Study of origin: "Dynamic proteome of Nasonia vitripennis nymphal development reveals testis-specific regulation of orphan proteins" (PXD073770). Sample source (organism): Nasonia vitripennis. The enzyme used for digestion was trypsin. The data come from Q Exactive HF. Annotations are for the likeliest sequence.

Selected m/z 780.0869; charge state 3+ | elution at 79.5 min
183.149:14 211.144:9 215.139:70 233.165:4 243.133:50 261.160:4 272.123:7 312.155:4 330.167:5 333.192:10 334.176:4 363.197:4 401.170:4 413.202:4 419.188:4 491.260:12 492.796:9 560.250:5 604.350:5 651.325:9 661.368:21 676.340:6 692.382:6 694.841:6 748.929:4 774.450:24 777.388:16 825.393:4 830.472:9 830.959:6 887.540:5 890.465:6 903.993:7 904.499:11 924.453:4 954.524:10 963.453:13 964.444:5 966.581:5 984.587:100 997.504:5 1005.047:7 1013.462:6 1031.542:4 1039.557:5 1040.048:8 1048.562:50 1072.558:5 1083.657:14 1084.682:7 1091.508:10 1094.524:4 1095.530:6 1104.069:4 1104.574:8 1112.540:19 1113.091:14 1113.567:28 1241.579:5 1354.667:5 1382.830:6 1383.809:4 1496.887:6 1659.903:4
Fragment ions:
333.192: y2
491.260: y4
604.350: y5
661.368: y6
774.450: y7
887.540: y8
984.587: y9
492.796: y9^2
1083.657: y10
1382.830: y13
1496.887: y14
748.929: y14^2
1659.903: y15
830.472: y15^2
903.993: y16^2
954.524: y17^2
1005.047: y18^2
1048.562: y19^2
1113.091: y20^2
243.133: b2
330.167: b3
1013.462: b9
1354.667: b12
966.581: y9-H2O
1039.557: y19-H2O^2
1040.048: y19-NH3^2
1104.069: y20-H2O^2
1104.574: y20-NH3^2
312.155: b3-H2O
413.202: b4-H2O
215.139: a2
183.149: internal-PI-CO
211.144: internal-PI
904.499: y16^2 13C
Best match: IESTTFYNGNKVPILGLGTWK
Estimated confidence: 0.99
Formula: C109H168N26O31
Calculated monoisotopic mass: 2337.2369 Da
Share of listed intensity explained: 71%
Bonds covered: 17 of 20
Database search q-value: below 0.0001
From protein: NADP-dependent oxidoreductase domain-containing protein (A0A7M6W5M5)
Neutral mass: 2337.239 Da
Order not fixed by the main ion series: N10-K11, G18-T19, W20-K21